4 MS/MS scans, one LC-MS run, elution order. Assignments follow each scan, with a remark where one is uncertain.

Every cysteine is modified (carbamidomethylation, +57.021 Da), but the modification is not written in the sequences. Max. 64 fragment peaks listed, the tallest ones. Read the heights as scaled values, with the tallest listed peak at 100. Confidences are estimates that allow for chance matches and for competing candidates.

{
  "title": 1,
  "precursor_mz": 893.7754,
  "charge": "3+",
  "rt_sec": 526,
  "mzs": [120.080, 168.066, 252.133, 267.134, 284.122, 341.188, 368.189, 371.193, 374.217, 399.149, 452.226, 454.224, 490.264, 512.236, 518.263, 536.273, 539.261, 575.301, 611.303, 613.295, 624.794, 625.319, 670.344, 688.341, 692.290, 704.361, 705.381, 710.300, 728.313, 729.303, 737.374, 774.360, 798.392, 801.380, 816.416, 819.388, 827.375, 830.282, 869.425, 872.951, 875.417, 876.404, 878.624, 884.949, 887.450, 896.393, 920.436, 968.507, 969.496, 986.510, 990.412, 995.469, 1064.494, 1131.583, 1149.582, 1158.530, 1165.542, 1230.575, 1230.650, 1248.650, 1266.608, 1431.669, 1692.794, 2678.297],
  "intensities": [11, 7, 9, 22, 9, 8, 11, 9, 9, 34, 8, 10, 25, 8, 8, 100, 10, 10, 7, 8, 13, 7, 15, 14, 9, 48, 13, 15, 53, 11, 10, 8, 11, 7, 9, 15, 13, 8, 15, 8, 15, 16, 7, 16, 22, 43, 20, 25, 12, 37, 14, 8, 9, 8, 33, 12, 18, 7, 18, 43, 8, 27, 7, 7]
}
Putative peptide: EGSITSIQAVYVPADDLTDPAPATTF
Reliability: good, 90%
Close rivals: n/a
Molecular formula: C119H183N27O43
Bond coverage: 10 of 25
Precursor neutral mass: 2678.304 Da
Explained peaks: y(2) at 267.134, y(5) at 536.273, y(7) at 704.361, y(8) at 819.388, y(9) at 920.436, y(14) at 1431.669, b(8) at 816.416, b(9) at 887.450, b(10) at 986.510, b(11) at 1149.582, b(12) at 1248.650, y(5)-H2O at 518.263, y(8)-H2O at 801.380, b(7)-H2O at 670.344, b(8)-H2O at 798.392, b(10)-H2O at 968.507, b(10)-NH3 at 969.496, b(12)-H2O at 1230.650, int PATT at 371.193, int PADD at 399.149, int PADDL at 512.236, F immonium at 120.080

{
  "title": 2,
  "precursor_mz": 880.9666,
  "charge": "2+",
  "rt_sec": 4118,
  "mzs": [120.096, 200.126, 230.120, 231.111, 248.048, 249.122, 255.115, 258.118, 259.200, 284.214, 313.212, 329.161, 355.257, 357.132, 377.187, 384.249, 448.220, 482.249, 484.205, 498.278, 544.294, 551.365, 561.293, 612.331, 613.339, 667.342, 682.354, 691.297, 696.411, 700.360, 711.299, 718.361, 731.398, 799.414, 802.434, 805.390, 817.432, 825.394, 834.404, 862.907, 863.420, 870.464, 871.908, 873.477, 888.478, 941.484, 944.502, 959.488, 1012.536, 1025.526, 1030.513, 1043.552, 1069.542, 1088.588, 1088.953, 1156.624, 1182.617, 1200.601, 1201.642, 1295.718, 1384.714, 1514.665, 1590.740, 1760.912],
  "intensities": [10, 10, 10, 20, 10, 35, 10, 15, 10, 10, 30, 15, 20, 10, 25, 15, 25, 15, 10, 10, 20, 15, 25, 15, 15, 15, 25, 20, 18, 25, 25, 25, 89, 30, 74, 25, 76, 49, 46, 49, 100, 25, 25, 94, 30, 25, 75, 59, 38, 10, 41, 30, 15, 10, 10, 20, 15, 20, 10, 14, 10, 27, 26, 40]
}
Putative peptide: STLTDSLVAAAGIIAQET
Reliability: good, 90%
Close rivals: n/a
Molecular formula: C75H129N19O29
Bond coverage: 6 of 17
Precursor neutral mass: 1759.919 Da
Explained peaks: y(5) at 561.293, y(7) at 731.398, y(8) at 802.434, y(9) at 873.477, y(10) at 944.502, b(7) at 718.361, b(8) at 817.432, b(9) at 888.478, b(10) at 959.488, b(7)-H2O at 700.360, b(8)-H2O at 799.414, b(9)-H2O at 870.464, b(10)-H2O at 941.484, b(11)-H2O at 1012.536, b(12)-H2O at 1069.542, b(13)-H2O at 1182.617, b(14)-H2O at 1295.718

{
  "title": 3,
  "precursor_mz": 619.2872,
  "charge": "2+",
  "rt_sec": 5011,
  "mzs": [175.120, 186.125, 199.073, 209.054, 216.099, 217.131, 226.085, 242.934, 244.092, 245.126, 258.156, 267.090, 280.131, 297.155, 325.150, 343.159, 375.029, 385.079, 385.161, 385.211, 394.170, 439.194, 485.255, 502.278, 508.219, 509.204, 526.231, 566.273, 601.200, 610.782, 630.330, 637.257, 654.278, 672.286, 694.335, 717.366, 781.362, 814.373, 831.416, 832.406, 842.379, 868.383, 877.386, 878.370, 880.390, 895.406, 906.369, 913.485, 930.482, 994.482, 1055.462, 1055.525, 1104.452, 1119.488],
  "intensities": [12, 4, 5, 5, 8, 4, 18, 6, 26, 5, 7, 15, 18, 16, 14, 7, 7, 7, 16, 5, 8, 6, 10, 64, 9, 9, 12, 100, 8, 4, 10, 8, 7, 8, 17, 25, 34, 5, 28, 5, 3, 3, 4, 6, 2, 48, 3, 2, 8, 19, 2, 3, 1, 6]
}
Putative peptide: ENVNSQPFM(+15.99)R
Reliability: firm, 98%
Close rivals: n/a
Molecular formula: C51H80N16O18S
Bond coverage: 6 of 9
Precursor neutral mass: 1236.560 Da
Explained peaks: y(1) at 175.120, y(4) at 566.273, y(5) at 694.335, y(6) at 781.362, y(7) at 895.406, y(8) at 994.482, b(2) at 244.092, b(3) at 343.159, b(6) at 672.286, y(2)-CH4SO at 258.156, y(4)-CH4SO at 502.278, y(5)-CH4SO at 630.330, y(6)-CH4SO at 717.366, y(7)-H2O at 877.386, y(7)-NH3 at 878.370, y(8)-CH4SO at 930.482, b(2)-H2O at 226.085, b(3)-H2O at 325.150, b(4)-H2O at 439.194, b(5)-H2O at 526.231, b(6)-H2O at 654.278, a(2) at 216.099, int PF-CO at 217.131, int PF at 245.126

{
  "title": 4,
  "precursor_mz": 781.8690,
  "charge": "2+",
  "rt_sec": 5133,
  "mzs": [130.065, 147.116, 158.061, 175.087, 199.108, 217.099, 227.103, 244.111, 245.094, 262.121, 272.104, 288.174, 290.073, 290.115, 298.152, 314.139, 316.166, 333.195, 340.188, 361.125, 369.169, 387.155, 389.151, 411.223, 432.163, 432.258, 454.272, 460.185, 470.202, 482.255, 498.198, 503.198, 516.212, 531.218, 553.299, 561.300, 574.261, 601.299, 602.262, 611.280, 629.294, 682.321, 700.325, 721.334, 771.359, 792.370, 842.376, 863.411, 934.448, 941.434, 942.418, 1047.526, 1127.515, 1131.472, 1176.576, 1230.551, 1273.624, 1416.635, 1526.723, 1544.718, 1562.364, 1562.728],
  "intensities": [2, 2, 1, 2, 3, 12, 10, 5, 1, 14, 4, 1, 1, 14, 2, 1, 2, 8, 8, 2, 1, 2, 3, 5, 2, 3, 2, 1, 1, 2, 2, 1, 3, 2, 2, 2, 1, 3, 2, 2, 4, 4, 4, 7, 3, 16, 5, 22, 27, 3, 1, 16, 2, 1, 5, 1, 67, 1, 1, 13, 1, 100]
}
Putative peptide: W(+15.99)SPELAAACEVWK
Reliability: fair, 70%
Close rivals: n/a
Precursor neutral mass: 1561.723 Da
Explained peaks: y(2) at 333.195, y(3) at 432.258, y(4) at 561.300, y(5) at 721.334, y(6) at 792.370, y(7) at 863.411, y(8) at 934.448, y(9) at 1047.526, y(10) at 1176.576, y(11) at 1273.624, b(2) at 290.115, b(4) at 516.212, b(5) at 629.294, b(6) at 700.325, b(7) at 771.359, b(10) at 1131.472, b(11) at 1230.551, b(12) at 1416.635, y(2)-NH3 at 316.166, b(2)-H2O at 272.104, b(4)-H2O at 498.198, b(5)-H2O at 611.280, b(6)-H2O at 682.321, a(1) at 175.087, a(2) at 262.121, a(5) at 601.299, parent at 1562.728, int PE-CO at 199.108, int PE at 227.103, int PEL at 340.188, int CEV at 389.151, int PELA at 411.223, int ACEV at 460.185, int PELAAA at 553.299

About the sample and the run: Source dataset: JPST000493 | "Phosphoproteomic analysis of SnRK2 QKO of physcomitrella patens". The study looks for phosphoproteins that act downstream of SnRK2 protein kinases in abscisic acid (ABA) signalling in the moss Physcomitrella patens. Phosphoproteomes of a SnRK2 quadruple knockout mutant were measured by label-free LC-MS/MS, presumably alongside wild type. Sample details: organism: Physcomitrella patens. Proteins were subjected to digestion with trypsin. Spectrometer: TripleTOF 5600.